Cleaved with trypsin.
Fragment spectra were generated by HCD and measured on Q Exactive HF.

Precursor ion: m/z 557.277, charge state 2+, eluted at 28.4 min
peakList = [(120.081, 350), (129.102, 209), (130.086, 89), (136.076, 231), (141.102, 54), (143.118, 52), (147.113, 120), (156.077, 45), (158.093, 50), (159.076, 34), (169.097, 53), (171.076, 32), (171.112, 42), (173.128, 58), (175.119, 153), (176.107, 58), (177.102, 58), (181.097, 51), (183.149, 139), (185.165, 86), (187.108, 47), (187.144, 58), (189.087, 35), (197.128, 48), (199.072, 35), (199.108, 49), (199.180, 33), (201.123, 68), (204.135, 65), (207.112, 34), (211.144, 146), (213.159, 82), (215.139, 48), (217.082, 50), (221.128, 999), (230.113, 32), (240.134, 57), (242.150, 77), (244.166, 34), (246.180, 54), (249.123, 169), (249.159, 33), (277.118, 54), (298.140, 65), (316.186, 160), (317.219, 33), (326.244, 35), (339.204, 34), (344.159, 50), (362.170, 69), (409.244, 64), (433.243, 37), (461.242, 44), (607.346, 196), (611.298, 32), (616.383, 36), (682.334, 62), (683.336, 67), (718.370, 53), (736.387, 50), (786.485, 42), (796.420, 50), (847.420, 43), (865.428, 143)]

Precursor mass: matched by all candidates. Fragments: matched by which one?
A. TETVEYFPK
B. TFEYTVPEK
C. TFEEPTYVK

C, that is, TFEEPTYVK. How many b and y ions match? 3 for A, 4 for B and 7 for C.

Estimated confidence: secure
Ion assignments:
m/z 221.128: a2
m/z 120.081: imm. F
m/z 136.076: imm. Y
m/z 129.102: y1-18
m/z 607.346: y5
m/z 249.123: b2
m/z 865.428: y7
m/z 147.113: y1
m/z 130.086: y1-17
m/z 362.170: int. PTY
m/z 409.244: y3
m/z 246.180: y2
m/z 277.118: int. FE
m/z 718.370: y6-18
m/z 181.097: int. PT-18
m/z 736.387: y6
m/z 344.159: int. PTY-18
m/z 199.108: int. PT
m/z 461.242: int. PTYV
m/z 847.420: y7-18
m/z 171.112: int. PT-28